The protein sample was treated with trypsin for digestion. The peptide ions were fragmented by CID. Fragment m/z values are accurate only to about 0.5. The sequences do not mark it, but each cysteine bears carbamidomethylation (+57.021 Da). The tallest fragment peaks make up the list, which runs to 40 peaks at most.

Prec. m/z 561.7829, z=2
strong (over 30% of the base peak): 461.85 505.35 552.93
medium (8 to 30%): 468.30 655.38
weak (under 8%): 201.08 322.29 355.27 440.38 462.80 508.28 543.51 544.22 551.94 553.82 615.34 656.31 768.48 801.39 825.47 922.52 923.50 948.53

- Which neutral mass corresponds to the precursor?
  Take the m/z, subtract 1.00728, multiply what remains by 2, and you get 1121.551 Da.

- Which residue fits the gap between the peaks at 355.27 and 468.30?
  Here the gap is 113.03, a match for leucine or isoleucine (L/I) with its residue mass of 113.08.

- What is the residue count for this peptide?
  The peptide is 10 residues long.

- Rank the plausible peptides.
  {"[Acetyl]-ASPGLFDAFR": "99%"}

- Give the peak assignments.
  322.29  y2
508.28  y4
655.38  y5
825.47  y7
922.52  y8
461.85  y8++
505.35  y9++
355.27  b4
468.30  b5
615.34  b6
801.39  b8
948.53  b9
552.93  prec-H2O++
656.31  y5 isotope
923.50  y8 isotope